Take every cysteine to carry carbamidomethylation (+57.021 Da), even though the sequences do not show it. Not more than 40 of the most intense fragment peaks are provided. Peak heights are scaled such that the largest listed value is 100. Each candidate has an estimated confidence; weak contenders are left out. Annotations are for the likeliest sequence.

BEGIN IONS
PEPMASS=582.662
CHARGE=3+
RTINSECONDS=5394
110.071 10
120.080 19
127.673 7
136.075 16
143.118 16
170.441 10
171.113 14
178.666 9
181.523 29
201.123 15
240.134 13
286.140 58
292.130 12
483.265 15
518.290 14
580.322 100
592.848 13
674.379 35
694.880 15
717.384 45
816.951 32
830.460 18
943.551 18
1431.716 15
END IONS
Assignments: 580.322: y6; 286.140: b3; 717.384: y7; 674.379: y12^2+; 816.951: y15^2+; 943.551: y9; 830.460: y8; 143.118: a2; 136.075: Imm-Y; 483.265: y5; 171.113: b2; 592.848: y11^2+; 292.130: internal YQ; 110.071: Imm-H
Peptide matches:
- LGDIYQLLLHPGPPGR	high
PTMs: none; Theoretical neutral mass: 1744.9624 Da; Protein match: Uncharacterized protein (TGME49_286230, S8GGR3); Order not fixed by the main ion series: Q6-L7, G12-R16

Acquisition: Sample origin: Toxoplasma gondii ME49. Bead-bound proteins boiled in reducing buffer, partly separated on 12% Bis-Tris gel, Coomassie-stained, excised, reduced, alkylated, trypsin-digested in gel; 2 h C18 nanoLC on Orbitrap Eclipse, data-dependent HCD MS2. Sample details: strain: ME49; extract: in-gel tryptic digest. Digestion: trypsin. The peptides were measured on Orbitrap Eclipse.